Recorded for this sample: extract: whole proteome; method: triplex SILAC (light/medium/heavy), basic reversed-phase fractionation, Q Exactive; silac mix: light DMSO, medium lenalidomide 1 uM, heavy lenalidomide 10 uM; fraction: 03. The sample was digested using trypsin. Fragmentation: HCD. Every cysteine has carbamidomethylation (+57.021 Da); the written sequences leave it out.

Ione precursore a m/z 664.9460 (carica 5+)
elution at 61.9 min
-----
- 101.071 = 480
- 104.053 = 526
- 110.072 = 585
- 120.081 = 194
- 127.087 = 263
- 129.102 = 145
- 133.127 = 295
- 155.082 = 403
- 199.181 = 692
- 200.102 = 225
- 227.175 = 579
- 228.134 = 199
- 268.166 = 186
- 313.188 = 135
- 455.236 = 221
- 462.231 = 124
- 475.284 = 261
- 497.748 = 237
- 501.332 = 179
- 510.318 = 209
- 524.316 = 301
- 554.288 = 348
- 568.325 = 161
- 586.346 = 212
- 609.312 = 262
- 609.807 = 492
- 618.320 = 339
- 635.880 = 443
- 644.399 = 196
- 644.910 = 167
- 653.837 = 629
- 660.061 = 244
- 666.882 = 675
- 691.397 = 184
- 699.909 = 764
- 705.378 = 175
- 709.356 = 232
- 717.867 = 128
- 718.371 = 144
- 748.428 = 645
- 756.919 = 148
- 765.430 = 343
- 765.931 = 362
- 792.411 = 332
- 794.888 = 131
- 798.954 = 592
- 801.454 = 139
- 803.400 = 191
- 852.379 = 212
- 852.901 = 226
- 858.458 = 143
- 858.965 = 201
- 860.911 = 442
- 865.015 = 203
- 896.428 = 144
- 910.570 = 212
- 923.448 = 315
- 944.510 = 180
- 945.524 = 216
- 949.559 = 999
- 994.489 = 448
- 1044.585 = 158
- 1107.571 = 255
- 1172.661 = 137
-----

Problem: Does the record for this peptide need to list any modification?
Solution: None.

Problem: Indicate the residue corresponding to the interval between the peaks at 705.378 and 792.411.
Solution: Subtraction gives 87.033, which matches the residue mass of serine (S) (87.032).

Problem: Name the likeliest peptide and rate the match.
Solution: ILFNKKENALVQMADGNQAQLAMSHLNGHK
Confidence: 99%

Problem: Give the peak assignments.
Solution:
ion	m/z
imm Q	101.07
imm M	104.05
imm H	110.07
imm F	120.08
y1-H2O	129.10
a2	199.18
int. QA	200.10
b2	227.18
int. VQ	228.13
int. AQL	313.19
y4	455.24
y8^2	462.23
y9^2	497.75
y10^2	554.29
y5	568.33
b10^2	586.35
y11-H2O^2	609.31
y11-NH3^2	609.81
y11^2	618.32
b11^2	635.88
y12^2	653.84
b12-NH3^2	691.40
b12^2	699.91
y6	705.38
y13-NH3^2	709.36
y13^2	717.87
y13^2 13C	718.37
b13-NH3^2	756.92
b13^2	765.43
b13^2 13C	765.93
y7	792.41
y15-NH3^2	794.89
y15^2	803.40
b15^2	858.46
b15^2 13C	858.97
y16^2	860.91
y17^2	896.43
y8	923.45
y9	994.49
y10	1107.57

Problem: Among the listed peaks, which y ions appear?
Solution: y4, y5, y6, y7, y8, y9, y10, y11, y12, y13, y15, y16 and y17.

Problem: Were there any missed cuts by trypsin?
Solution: 2, C-terminal to K5 and K6.